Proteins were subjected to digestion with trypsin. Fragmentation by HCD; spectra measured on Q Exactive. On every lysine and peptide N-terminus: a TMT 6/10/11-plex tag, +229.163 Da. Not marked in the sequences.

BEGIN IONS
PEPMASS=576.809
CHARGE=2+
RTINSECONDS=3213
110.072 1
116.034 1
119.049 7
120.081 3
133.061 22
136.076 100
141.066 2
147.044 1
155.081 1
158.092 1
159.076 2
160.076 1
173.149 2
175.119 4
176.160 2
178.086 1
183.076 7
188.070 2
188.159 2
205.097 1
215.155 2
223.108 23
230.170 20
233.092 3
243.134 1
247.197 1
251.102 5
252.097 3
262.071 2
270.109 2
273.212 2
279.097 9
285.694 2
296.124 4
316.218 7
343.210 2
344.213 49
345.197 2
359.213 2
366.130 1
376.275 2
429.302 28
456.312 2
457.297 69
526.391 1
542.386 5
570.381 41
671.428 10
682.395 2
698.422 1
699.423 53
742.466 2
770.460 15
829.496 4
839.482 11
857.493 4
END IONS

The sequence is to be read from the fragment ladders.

A precursor at m/z 576.809 with charge 2+ means a neutral mass of 1151.603 Da.

Take a proton (1.007) as the start and read the b series from the N-terminus:
b1 344.213: +343.206 = N with the terminal +229.16
b2 457.297: +113.084 = L/I
b3 570.381: +113.084 = L/I
b4 699.423: +129.042 = E
b5 770.460: +71.037 = A
b6 857.493: +87.033 = S
Whole peptide (MH+, less water) minus the last b ion: 277.11 = a gap that may be N + Y (this step gives no order)

Partial sequence: NLLEAS[277.11 Da]. Leu and Ile weigh the same, so both are written L.

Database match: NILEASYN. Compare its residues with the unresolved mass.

277.11 = YN (calculated 277.106)
Its calculated mass is 1151.603 Da, and the precursor gives 1151.603.

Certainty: 99%
Fragment ions: y_1-NH3 = 116.034, y_1 = 133.061, Imm-Y = 136.076, int. AS-H2O = 141.066, int. AS = 159.076, int. SY-CO = 223.108, tag ion = 230.170, int. SY-H2O = 233.092, int. LE = 243.134, int. SY = 251.102, y_2-NH3 = 279.097, y_2 = 296.124, a_1 = 316.218, b_1 = 344.213, y_3-NH3 = 366.130, a_2 = 429.302, b_2 = 457.297, a_3 = 542.386, b_3 = 570.381, a_4 = 671.428, b_4-NH3 = 682.395, b_4 = 699.423, a_5 = 742.466, b_5 = 770.460, a_6 = 829.496, b_6-H2O = 839.482, b_6 = 857.493